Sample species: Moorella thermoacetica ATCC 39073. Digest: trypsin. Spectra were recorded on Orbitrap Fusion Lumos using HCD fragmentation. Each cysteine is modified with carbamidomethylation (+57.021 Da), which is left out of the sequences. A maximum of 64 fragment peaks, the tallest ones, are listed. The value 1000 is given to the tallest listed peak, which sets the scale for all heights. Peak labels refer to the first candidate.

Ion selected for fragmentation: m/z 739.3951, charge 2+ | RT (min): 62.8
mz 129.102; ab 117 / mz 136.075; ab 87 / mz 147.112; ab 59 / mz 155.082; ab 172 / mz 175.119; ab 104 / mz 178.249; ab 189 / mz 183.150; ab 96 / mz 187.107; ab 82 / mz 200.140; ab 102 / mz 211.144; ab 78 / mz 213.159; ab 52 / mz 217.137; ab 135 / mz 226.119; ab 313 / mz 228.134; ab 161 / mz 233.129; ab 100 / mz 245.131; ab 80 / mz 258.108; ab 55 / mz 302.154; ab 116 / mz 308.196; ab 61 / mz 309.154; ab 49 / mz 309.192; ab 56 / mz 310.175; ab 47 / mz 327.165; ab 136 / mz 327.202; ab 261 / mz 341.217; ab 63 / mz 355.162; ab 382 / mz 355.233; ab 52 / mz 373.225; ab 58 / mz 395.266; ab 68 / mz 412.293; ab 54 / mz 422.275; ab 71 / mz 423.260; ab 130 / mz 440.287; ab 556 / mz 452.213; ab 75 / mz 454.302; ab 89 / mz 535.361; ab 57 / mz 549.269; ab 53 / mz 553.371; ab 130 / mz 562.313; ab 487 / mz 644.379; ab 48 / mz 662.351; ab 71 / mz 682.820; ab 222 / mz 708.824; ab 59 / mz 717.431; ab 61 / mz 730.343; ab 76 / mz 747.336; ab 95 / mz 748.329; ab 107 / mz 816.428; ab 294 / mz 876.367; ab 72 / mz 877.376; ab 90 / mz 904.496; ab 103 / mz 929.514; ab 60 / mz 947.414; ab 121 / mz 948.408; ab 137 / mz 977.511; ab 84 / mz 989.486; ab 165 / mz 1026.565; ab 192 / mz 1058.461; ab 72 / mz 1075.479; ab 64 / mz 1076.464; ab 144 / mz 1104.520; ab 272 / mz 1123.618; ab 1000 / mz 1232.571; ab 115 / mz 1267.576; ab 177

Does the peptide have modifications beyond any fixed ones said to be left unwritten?
The answer is no.

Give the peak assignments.
  147.112 y1 +K
  816.428 y8
  1026.565 y10 +PL
  1123.618 y11 +P
  562.313 y11++
  155.082 b2 +PG
  226.119 b3 +A
  355.162 b4 +E
  452.213 b5 +P
  549.269 b6 +P
  662.351 b7 +L
  929.514 b10 +PVA
  129.102 y1-H2O
  327.165 a4
  258.108 int GAE
  308.196 int PPL

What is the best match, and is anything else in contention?
  PGAEPPLPVAAAMEK | 90%